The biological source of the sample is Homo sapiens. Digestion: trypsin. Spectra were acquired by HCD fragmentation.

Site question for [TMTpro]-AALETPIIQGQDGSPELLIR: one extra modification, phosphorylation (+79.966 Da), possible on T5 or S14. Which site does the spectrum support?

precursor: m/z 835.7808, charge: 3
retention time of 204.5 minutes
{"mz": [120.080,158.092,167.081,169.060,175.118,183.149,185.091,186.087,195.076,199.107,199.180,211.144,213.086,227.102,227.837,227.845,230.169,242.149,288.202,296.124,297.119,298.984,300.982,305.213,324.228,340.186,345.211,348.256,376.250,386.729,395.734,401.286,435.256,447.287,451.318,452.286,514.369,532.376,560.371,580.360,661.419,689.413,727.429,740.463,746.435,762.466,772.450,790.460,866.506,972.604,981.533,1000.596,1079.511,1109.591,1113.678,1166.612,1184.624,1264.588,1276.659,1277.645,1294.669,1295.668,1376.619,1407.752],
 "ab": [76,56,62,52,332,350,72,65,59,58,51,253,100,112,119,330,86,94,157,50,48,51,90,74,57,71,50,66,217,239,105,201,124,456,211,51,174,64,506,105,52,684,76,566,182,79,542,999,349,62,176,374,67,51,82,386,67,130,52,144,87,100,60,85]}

ion(s): b5 at 790.460, b7 at 1000.596 and y11 at 1264.588 | fits: S14 | does not fit: T5. The peptide is [TMTpro]-AALETPIIQGQDGS[Phospho]PELLIR, with the modification on S14.

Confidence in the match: 0.99
Interpreted peaks:
158.092 y1-17
175.118 y1
183.149 int(PI-28)
186.087 int(QG)
199.107 int(TP)
211.144 int(PI)
227.102 int(PE)
242.149 int(IQ)
288.202 y2
305.213 tag ion
324.228 int(PII)
340.186 int(PEL)
348.256 a1
376.250 b1
401.286 y3
447.287 b2
452.286 int(PIIQ)
514.369 y4
532.376 a3
560.371 b3
661.419 a4
689.413 b4
740.463 y6
762.466 a5
772.450 b5-18
790.460 b5
866.506 y8-98
972.604 a7
981.533 y9-98
1000.596 b7
1079.511 y9
1109.591 y10-98
1113.678 b8
1166.612 y11-98
1264.588 y11
1294.669 y12-98
1295.668 y12-98 M+1
1407.752 y13-98